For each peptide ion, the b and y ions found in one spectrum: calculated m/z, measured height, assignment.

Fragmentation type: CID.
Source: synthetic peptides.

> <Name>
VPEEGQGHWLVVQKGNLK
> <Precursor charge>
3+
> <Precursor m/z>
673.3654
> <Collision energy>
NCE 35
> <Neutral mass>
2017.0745
mass/charge	intensity	Ion
197.128	1	b2
216.134	1	y4++
260.197	1	y2
280.182	1	y5++
326.171	1	b3
344.211	1	y6++
374.240	1	y3
393.745	2	y7++
417.691	1	b8++
431.261	2	y4
443.279	1	y8++
455.214	2	b4
510.730	3	b9++
512.235	1	b5
559.356	3	y5
567.272	9	b10++
592.861	5	y10++
616.807	10	b11++
640.294	100	b6
661.391	11	y11++
687.415	3	y6
689.901	3	y12++
697.315	1	b7
730.370	3	b13++
782.441	11	y14++
786.483	7	y7
794.418	1	b14++
834.374	4	b8
846.963	13	y15++
879.950	2	b16++
885.552	6	y8
911.484	22	y16++
936.492	3	b17++
998.636	3	y9
1020.453	1	b9
1133.537	1	b10
1184.715	1	y10
1232.606	1	b11
1321.774	1	y11
1331.674	1	b12
1378.795	1	y12
1459.733	1	b13

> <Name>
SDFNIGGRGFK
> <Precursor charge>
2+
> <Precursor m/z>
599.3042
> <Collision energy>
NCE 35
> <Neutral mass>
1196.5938
mass/charge	intensity	Ion
203.066	1	b2
294.181	1	y2
311.177	1	y6++
350.135	2	b3
351.203	2	y3
367.719	2	y7++
424.206	1	b8++
424.741	6	y8++
452.717	1	b9++
464.178	9	b4
498.275	100	y9++
507.304	1	y4
526.251	1	b10++
555.788	4	y10++
564.325	5	y5
577.262	9	b5
621.347	48	y6
634.283	1	b6
691.305	1	b7
734.431	14	y7
847.406	3	b8
848.474	9	y8
904.427	2	b9
995.542	2	y9
1051.496	8	b10
1110.569	1	y10

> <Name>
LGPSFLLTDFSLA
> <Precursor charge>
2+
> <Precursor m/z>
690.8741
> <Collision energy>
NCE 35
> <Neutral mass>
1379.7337
mass/charge	intensity	Ion
203.139	1	y2
268.166	2	b3
290.171	1	y3
355.198	4	b4
437.239	10	y4
502.266	20	b5
552.266	31	y5
615.350	54	b6
653.314	65	y6
728.434	100	b7
766.398	32	y7
829.482	58	b8
879.482	13	y8
944.509	30	b9
1026.551	3	y9
1091.577	7	b10
1113.583	1	y10
1178.609	5	b11
1210.635	1	y11
1267.657	3	y12
1291.693	1	b12

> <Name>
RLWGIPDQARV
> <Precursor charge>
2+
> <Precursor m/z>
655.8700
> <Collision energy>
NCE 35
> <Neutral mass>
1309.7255
mass/charge	intensity	Ion
270.192	1	b2
274.187	1	y2
343.185	1	y6++
345.224	1	y3
362.219	1	b6++
428.238	2	y8++
456.272	6	b3
473.283	81	y4
513.293	4	b4
519.280	1	b9++
521.277	2	y9++
577.819	1	y10++
588.310	2	y5
597.331	47	b10++
626.377	28	b5
685.363	10	y6
723.430	1	b6
798.447	1	y7
838.457	100	b7
855.468	4	y8
966.516	4	b8
1037.553	5	b9
1041.548	7	y9
1154.632	7	y10

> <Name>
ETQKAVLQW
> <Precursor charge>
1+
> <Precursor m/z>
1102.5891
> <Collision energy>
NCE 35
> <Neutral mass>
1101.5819
mass/charge	intensity	Ion
333.156	1	y2
359.156	2	b3
446.240	2	y3
487.251	10	b4
545.308	1	y4
558.288	22	b5
616.345	6	y5
657.357	67	b6
744.440	23	y6
770.441	68	b7
872.499	6	y7
898.499	100	b8
973.547	9	y8

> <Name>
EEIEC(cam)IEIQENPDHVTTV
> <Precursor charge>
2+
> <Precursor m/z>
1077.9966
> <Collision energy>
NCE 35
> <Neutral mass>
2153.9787
mass/charge	intensity	Ion
320.182	5	y3
372.177	1	b3
419.250	7	y4
501.219	3	b4
506.241	12	y9++
556.309	21	y5
570.270	2	y10++
626.812	9	y11++
661.250	20	b5
671.336	3	y6
691.333	14	y12++
768.389	100	y7
774.334	4	b6
868.875	3	b14++
882.432	40	y8
892.412	5	y15++
903.376	40	b7
918.409	51	b15++
948.954	12	y16++
968.933	24	b16++
1011.474	51	y9
1013.475	19	y17++
1016.461	43	b8
1019.457	41	b17++
1139.533	56	y10
1144.519	23	b9
1252.617	51	y11
1273.562	26	b10
1381.659	89	y12
1387.605	49	b11
1494.743	17	y13
1599.684	5	b13
1654.774	27	y14
1736.743	3	b14
1835.812	11	b15

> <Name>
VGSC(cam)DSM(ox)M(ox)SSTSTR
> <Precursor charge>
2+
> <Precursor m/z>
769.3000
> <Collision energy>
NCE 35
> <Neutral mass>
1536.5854
mass/charge	intensity	Ion
244.129	1	b3
276.167	17	y2
363.199	51	y3
393.177	1	y7++
404.160	7	b4
464.246	50	y4
466.694	2	y8++
510.210	2	y9++
519.187	46	b5
551.278	61	y5
567.724	1	y10++
606.219	8	b6
638.310	76	y6
647.739	60	y11++
691.255	95	y12++
719.766	71	y13++
753.254	11	b7
785.346	44	y7
900.290	6	b8
932.381	40	y8
987.322	11	b9
1019.413	100	y9
1074.354	9	b10
1134.440	67	y10
1175.401	14	b11
1262.433	4	b12
1294.471	7	y11
1363.481	4	b13
1381.503	2	y12
1438.524	2	y13